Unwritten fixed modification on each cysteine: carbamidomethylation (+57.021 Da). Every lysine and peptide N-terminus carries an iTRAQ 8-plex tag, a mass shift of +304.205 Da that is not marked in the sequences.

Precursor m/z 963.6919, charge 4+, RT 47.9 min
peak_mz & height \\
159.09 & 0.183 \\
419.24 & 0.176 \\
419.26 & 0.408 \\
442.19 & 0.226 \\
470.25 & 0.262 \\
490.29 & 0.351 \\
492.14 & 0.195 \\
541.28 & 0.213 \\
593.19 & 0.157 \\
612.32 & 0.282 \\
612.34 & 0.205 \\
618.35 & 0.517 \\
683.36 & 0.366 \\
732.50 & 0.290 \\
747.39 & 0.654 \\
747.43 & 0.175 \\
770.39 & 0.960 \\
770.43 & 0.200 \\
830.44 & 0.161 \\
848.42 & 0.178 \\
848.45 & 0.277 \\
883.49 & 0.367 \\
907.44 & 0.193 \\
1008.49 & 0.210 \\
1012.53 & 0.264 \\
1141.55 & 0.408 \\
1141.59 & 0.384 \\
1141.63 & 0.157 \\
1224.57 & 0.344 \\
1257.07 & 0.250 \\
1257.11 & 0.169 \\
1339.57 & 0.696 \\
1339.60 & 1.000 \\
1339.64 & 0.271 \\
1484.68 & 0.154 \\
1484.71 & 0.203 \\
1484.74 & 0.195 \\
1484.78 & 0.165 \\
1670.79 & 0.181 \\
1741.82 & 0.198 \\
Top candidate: NAQETCSEDPASGECVAAWDEVEELSAAASHAR (confidence 99%)
Calculated monoisotopic mass: 3850.6953 Da
Precursor mass error: +11.2 ppm
Intensity explained: 65%
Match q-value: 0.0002
Peak labels:
ion	m/z
y8	770.39
b9	1339.57
b4	747.39
b3	618.35
b1	419.26
y11	1141.55
y9	883.49
y7	683.36
b2	490.29
b8	1224.57
y6	612.32
b5	848.45
y10	1012.53
y4	470.25
y24++	1257.07
internal-PASGE	442.19
y5	541.28
b6	1008.49
y14	1484.71
y16	1741.82
imm. W	159.09
y15	1670.79
b5-H2O	830.44

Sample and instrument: Derived from Arachis hypogaea. Recorded for this sample: run type: fraction series; material: shell; extract: high-pH reversed-phase peptide fraction; itraq channels: mixed treatment conditions. Protease for the digest: trypsin. The instrument in this experiment was TripleTOF 5600.